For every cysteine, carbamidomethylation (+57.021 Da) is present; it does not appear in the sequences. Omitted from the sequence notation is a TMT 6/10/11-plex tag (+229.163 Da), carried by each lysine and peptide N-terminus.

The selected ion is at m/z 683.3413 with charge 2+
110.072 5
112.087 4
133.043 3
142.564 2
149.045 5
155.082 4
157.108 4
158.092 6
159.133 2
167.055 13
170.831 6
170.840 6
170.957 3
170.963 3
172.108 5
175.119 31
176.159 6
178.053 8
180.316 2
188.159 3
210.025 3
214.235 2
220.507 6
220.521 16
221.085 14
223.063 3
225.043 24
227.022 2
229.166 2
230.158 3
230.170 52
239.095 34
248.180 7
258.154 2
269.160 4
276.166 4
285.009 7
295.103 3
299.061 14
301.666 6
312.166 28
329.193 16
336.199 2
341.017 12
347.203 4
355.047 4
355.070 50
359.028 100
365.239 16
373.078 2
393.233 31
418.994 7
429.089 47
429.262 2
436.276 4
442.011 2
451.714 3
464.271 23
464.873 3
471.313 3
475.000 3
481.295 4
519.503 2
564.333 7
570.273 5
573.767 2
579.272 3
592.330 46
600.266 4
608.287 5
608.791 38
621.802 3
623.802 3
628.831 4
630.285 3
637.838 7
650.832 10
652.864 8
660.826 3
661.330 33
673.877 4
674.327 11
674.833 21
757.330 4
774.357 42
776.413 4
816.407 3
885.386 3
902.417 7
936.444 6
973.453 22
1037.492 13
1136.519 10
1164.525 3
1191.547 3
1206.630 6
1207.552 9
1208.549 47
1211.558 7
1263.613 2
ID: YAQPSCTPGR (very strong, 99%)
Mods: only the fixed ones | Elemental formula: C55[13C]4H93N16[15N]O18S | Calculated mass: 1364.6710 Da | Precursor error: -2.1 ppm | Intensity explained: 36% | Bond coverage: 7 of 9 | Precursor neutral mass: 1364.668 Da | Specificity: one end was not made by the enzyme
Ions assigned: 175.12 y1 | 329.19 y3 | 774.36 y7 | 902.42 y8 | 451.71 y8(2+) | 973.45 y9 | 393.23 b1 | 464.27 b2 | 592.33 b3 | 776.41 b5 | 936.44 b6 | 1037.49 b7 | 157.11 y1-18 | 158.09 y1-17 | 312.17 y3-17 | 757.33 y7-17 | 885.39 y8-17 | 365.24 a1 | 436.28 a2 | 564.33 a3 | 674.83 parent-17(2+) | 112.09 Imm-R-17 | 133.04 Imm-C(cam) | 230.17 cleaved tag

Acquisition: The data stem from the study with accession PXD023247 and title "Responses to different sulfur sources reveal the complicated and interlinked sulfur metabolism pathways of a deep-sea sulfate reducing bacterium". Sample origin: Oceanidesulfovibrio marinus. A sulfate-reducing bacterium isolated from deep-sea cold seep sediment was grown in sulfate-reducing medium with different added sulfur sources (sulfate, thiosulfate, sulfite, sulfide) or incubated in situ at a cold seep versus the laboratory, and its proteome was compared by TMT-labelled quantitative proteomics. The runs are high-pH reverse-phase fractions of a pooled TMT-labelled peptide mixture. Conditions of this sample: run type: fraction series; strain: CS1; material: cells. enzyme=trypsin. Spectra were recorded on Q Exactive Plus using HCD fragmentation.